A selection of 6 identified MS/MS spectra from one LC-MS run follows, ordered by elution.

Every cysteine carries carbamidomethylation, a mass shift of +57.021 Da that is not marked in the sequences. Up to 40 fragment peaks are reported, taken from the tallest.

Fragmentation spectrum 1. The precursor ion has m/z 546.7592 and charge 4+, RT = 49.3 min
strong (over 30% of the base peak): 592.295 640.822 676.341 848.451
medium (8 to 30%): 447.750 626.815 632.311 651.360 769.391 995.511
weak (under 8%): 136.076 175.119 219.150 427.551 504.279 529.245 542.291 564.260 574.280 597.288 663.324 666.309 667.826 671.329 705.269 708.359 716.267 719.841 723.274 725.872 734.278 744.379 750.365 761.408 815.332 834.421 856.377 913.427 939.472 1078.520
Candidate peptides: {"GGMGSGAESVAPSSDSRPEHLR": 0.90}
Identified fragments:
| m/z | ion |
|---|---|
| 175.12 | y1 |
| 651.36 | y5 |
| 447.75 | y7 2+ |
| 592.30 | y10 2+ |
| 640.82 | y11 2+ |
| 427.55 | y11 3+ |
| 676.34 | y12 2+ |
| 725.87 | y13 2+ |
| 769.39 | y14 2+ |
| 734.28 | b9 |
| 632.31 | y11-NH3 2+ |
| 667.83 | y12-NH3 2+ |
| 716.27 | b9-H2O |
| 815.33 | b10-H2O |

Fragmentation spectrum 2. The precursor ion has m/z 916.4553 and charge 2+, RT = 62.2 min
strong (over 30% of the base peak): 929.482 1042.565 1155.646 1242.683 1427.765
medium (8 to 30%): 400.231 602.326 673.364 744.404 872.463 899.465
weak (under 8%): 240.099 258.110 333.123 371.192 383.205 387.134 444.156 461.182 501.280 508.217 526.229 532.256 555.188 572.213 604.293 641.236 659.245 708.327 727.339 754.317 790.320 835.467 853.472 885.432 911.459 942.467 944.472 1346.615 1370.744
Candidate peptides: {"EQM(ox)GQSLLGQAATTPAGR": 0.99}
Identified fragments:
| m/z | ion |
|---|---|
| 400.23 | y4 |
| 501.28 | y5 |
| 602.33 | y6 |
| 673.36 | y7 |
| 744.40 | y8 |
| 872.46 | y9 |
| 929.48 | y10 |
| 1042.57 | y11 |
| 1155.65 | y12 |
| 1242.68 | y13 |
| 1370.74 | y14 |
| 1427.77 | y15 |
| 258.11 | b2 |
| 383.21 | y4-NH3 |
| 240.10 | b2-H2O |
| 387.13 | b3-H2O |
| 444.16 | b4-H2O |
| 526.23 | b5-CH4SO |
| 572.21 | b5-H2O |
| 659.25 | b6-H2O |
| 333.12 | int. QM(ox)G |
| 371.19 | int. ATTP |
| 461.18 | int. QM(ox)GQ |

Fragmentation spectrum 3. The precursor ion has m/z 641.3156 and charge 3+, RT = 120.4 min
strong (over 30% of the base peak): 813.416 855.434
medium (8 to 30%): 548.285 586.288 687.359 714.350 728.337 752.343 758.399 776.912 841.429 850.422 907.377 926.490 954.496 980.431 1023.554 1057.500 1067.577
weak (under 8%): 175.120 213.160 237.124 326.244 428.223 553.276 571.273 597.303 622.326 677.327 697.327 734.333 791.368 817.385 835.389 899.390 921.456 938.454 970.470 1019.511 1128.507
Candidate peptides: {"TYKEETM(ox)PIVQYFEK": 0.90}
Identified fragments:
| m/z | ion |
|---|---|
| 586.29 | y4 |
| 714.35 | y5 |
| 813.42 | y6 |
| 926.49 | y7 |
| 1023.55 | y8 |
| 553.28 | y13 3+ |
| 752.34 | b6 |
| 899.39 | b7 |
| 697.33 | y5-NH3 |
| 734.33 | b6-H2O |
| 835.39 | b7-CH4SO |
| 237.12 | a2 |

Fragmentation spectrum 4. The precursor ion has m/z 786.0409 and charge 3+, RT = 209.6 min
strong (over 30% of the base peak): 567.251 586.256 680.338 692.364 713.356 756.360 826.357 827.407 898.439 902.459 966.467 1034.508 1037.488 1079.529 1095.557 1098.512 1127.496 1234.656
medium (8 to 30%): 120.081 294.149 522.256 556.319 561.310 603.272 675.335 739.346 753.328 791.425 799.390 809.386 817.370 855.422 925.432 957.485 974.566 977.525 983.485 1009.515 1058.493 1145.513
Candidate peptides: {"SGHAVDIFACSLDQVGLYEM(ox)K": 0.99}
Identified fragments:
| m/z | ion |
|---|---|
| 294.15 | y2 |
| 586.26 | y4 |
| 756.36 | y6 |
| 855.42 | y7 |
| 983.49 | y8 |
| 1098.51 | y9 |
| 567.25 | b6 |
| 680.34 | b7 |
| 827.41 | b8 |
| 898.44 | b9 |
| 1145.51 | b11 |
| 522.26 | y4-CH4SO |
| 692.36 | y6-CH4SO |
| 739.35 | y6-NH3 |
| 791.43 | y7-CH4SO |
| 966.47 | y8-NH3 |
| 809.39 | b8-H2O |
| 1127.50 | b11-H2O |
| 120.08 | immonium F |

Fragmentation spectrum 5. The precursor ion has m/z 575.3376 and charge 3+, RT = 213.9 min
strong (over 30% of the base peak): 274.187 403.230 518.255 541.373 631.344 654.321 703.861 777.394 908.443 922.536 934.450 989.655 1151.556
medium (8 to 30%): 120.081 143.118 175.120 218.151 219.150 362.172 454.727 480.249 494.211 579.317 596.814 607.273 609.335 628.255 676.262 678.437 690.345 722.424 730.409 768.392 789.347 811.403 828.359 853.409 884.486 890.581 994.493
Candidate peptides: {"M(ox)FQAIQVIVHPLALK": 0.90}
Identified fragments:
| m/z | ion |
|---|---|
| 541.37 | y5 |
| 678.44 | y6 |
| 890.58 | y8 |
| 989.66 | y9 |
| 494.21 | b4 |
| 120.08 | immonium F |

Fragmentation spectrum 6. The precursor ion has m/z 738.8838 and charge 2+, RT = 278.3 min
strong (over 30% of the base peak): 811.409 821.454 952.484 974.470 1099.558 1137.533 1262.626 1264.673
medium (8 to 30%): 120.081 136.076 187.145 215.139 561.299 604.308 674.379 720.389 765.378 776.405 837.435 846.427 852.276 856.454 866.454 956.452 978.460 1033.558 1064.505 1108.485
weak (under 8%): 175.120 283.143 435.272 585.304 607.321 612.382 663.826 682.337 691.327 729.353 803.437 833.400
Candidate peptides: {"TLYFMFLTEGVR": 0.99}
Identified fragments:
| m/z | ion |
|---|---|
| 175.12 | y1 |
| 561.30 | y5 |
| 674.38 | y6 |
| 821.45 | y7 |
| 952.48 | y8 |
| 1099.56 | y9 |
| 1262.63 | y10 |
| 215.14 | b2 |
| 803.44 | y7-H2O |
| 187.15 | a2 |
| 120.08 | immonium F |
| 136.08 | immonium Y |

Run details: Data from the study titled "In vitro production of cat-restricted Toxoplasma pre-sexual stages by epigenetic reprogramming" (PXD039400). Organisms in this study: Homo sapiens and Toxoplasma gondii RH. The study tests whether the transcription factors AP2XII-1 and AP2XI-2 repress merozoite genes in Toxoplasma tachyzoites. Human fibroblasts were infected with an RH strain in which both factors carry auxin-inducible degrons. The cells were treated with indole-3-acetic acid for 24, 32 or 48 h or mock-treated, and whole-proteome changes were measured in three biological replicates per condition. Infected human fibroblasts were lysed in cell lysis buffer. Proteins were stacked on a NuPAGE gel and digested in-gel with trypsin. NanoLC-MS/MS used a 200 cm µPAC column, a 360-min gradient and a Q Exactive HF. Experimental condition: strain: RH AP2XII-1 mAID / AP2XI-2 mAID; material: infected human foreskin fibroblast cells; genotype: AP2XII-1 and AP2XI-2 conditional double knockdown (auxin-inducible degron); treatment: indole-3-acetic acid (AP2 depletion); time: 48 h; medium: DMEM with 10% fetal bovine serum. The digestion used trypsin. MS instrument: Q Exactive HF.